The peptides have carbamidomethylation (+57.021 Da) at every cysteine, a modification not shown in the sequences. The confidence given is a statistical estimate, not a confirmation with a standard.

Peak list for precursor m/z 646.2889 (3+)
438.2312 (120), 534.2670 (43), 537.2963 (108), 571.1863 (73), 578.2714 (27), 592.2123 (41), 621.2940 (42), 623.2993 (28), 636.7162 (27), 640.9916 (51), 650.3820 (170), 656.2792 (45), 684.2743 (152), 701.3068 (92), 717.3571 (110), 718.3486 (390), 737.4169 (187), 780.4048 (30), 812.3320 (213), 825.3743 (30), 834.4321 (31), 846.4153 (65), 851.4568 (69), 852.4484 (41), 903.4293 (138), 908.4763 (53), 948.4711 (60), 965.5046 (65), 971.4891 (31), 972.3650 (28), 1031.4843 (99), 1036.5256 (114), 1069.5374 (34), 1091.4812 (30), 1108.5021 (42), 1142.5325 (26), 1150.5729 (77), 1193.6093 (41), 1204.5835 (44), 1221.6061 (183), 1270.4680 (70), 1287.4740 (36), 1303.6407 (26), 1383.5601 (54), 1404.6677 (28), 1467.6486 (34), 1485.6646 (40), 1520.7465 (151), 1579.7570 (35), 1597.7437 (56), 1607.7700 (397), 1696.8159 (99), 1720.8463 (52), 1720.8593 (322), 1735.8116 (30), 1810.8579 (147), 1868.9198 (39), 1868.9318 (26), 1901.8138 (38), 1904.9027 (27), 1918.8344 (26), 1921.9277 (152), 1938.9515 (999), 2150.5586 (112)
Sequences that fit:
  DGTHCLQCNNSLVYGAK (prob. 99%)
Modifications: only the fixed ones; Molecular formula: C79H125N25O28S2; Calculated mass: 1935.8567 Da; Precursor mass error: -6.1 ppm; Matched intensity: 24%; Cleavages seen: 9 of 16; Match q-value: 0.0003; From protein: Zona pellucida-binding protein 1 (Zpbp, Q62522); Protein's organism: Mus musculus; Measured neutral mass: 1935.845 Da; Stretches of unproven order: D1-C5, Y14-K17
Peak identities:
438.2312 120 y4+
534.2670 43 ?
537.2963 108 y5+
571.1863 73 b5+
578.2714 27 ?
592.2123 41 b10-NH3++
621.2940 42 ?
623.2993 28 ?
636.7162 27 ?
640.9916 51 ?
650.3820 170 y6+
656.2792 45 a6+
684.2743 152 b6+
701.3068 92 ?
717.3571 110 ?
718.3486 390 ?
737.4169 187 y7+
780.4048 30 ?
812.3320 213 b7+
825.3743 30 ?
834.4321 31 y8-NH3+
846.4153 65 ?
851.4568 69 y8+
852.4484 41 ?
903.4293 138 ?
908.4763 53 ?
948.4711 60 y9-NH3+
965.5046 65 y9+
971.4891 31 ?
972.3650 28 b8+
1031.4843 99 ?
1036.5256 114 ?
1069.5374 34 ?
1091.4812 30 ?
1108.5021 42 y10-NH3+
1142.5325 26 ?
1150.5729 77 ?
1193.6093 41 ?
1204.5835 44 ?
1221.6061 183 ?
1270.4680 70 b11-NH3+
1287.4740 36 b11+
1303.6407 26 ?
1383.5601 54 ?
1404.6677 28 ?
1467.6486 34 ?
1485.6646 40 ?
1520.7465 151 ?
1579.7570 35 ?
1597.7437 56 ?
1607.7700 397 ?
1696.8159 99 ?
1720.8463 52 ?
1720.8593 322 ?
1735.8116 30 ?
1810.8579 147 ?
1868.9198 39 ?
1868.9318 26 ?
1901.8138 38 ?
1904.9027 27 ?
1918.8344 26 ?
1921.9277 152 ?
1938.9515 999 ?
2150.5586 112 ?

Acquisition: Source species: Mus musculus. Sample details: material: sperm from caudal epididymis; time: 8 weeks old; multiplexed genotypes: Tmem232 knockout and wild type. Proteins were proteolysed with trypsin. Mass spectrometer: timsTOF Pro. Note that fragments of known charge are reported as if singly charged.